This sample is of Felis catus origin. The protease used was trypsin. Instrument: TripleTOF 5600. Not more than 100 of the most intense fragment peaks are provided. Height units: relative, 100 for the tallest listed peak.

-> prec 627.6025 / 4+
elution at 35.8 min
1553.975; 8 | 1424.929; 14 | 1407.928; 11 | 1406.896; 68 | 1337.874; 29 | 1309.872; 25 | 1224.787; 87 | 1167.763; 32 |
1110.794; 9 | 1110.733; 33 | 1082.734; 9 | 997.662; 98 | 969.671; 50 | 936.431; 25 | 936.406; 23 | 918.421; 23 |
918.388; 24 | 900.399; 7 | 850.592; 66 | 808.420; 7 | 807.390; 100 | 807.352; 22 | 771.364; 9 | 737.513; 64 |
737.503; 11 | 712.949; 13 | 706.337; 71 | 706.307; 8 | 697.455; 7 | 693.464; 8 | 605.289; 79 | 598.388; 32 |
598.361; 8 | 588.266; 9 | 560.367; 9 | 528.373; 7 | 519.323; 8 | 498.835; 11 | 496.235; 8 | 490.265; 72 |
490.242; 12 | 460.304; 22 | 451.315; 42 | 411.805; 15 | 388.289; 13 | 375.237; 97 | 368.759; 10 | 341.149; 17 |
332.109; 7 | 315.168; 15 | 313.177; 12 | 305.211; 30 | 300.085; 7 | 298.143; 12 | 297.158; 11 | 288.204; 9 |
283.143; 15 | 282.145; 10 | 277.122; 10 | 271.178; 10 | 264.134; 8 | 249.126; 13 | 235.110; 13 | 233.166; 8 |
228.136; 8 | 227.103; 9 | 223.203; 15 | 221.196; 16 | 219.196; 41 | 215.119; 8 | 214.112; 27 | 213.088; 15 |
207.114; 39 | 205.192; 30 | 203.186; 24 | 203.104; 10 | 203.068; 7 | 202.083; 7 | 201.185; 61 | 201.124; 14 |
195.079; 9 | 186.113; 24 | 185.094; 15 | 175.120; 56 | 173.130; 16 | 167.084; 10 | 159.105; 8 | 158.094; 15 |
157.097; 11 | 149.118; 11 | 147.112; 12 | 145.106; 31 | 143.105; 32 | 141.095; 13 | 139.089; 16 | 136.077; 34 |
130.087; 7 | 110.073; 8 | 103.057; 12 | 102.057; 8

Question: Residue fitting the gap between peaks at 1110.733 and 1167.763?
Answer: The residue matching the gap of 57.030 is glycine (G), residue mass 57.021.

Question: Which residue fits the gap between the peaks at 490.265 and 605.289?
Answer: A gap of 115.024 fits aspartate (D), residue mass 115.027.

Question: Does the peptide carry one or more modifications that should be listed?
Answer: Yes. Modification(s): an iTRAQ 8-plex tag on the N-terminus and an iTRAQ 8-plex tag on K1.

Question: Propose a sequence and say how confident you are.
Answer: (+304.21)-K(+304.21)LFIGGLSFETTDDSLR, near certain

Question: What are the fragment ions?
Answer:
807.39 y7
997.66 b3
375.24 y3
1224.79 b6
605.29 y5
490.27 y4
706.34 y6
1406.90 b8-H2O
850.59 b2
737.51 b1
175.12 y1
969.67 a3
207.11 int SF-CO
1110.73 b4
1167.76 b5
305.21 whole tag
1337.87 b7
936.43 y8
918.42 y8-H2O
173.13 int LS-CO
158.09 y1-NH3
315.17 int GGLS
185.09 int TT-H2O
1424.93 b8
201.12 int LS
235.11 int SF
712.95 b8++
271.18 y2-NH3
203.10 int TT
288.20 y2
588.27 y5-NH3
228.14 int IGG
102.06 immonium E
1553.98 b9-H2O
203.07 int DS
332.11 int TDD